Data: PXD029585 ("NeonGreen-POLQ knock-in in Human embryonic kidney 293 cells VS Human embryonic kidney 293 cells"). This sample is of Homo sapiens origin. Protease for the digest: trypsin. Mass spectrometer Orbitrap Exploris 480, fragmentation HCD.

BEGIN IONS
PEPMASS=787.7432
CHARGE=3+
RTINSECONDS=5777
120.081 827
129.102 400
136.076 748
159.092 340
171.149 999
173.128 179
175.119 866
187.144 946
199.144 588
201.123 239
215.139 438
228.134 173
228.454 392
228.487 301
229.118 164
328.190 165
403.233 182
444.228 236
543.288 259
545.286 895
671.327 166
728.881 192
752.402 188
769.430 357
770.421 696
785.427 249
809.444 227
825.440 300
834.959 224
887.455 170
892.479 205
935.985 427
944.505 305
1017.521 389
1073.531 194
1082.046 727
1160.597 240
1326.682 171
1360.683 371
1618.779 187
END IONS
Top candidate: VVEYSDVILEVLDARDPLGCR
Conf.: very strong
Alternative assignments: none in contention
Modified residues: none | Calculated monoisotopic mass: 2360.2046 Da | Mass error: +1.3 ppm | Cleavages seen: 10 of 20 | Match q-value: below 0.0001 | Protein: Guanine nucleotide-binding protein-like 3-like protein (GNL3L, Q9NVN8) | Residues: 131-151 | Protein's organism: Homo sapiens | Measured neutral mass: 2360.208 Da | Order taken from the database: L9-D13, A14-D16, P17-C20
Explained peaks: 136.076 (immonium Y); 171.149 (a2); 175.119 (y1); 199.144 (b2); 201.123 (internal VE-CO); 229.118 (internal VE); 328.190 (b3); 444.228 (y8(2+)); 545.286 (y5); 728.881 (y13(2+)); 785.427 (y14(2+)); 834.959 (y15(2+)); 887.455 (y8); 892.479 (y16(2+)); 935.985 (y17(2+)); 1017.521 (y18(2+)); 1073.531 (y19-NH3(2+)); 1082.046 (y19(2+))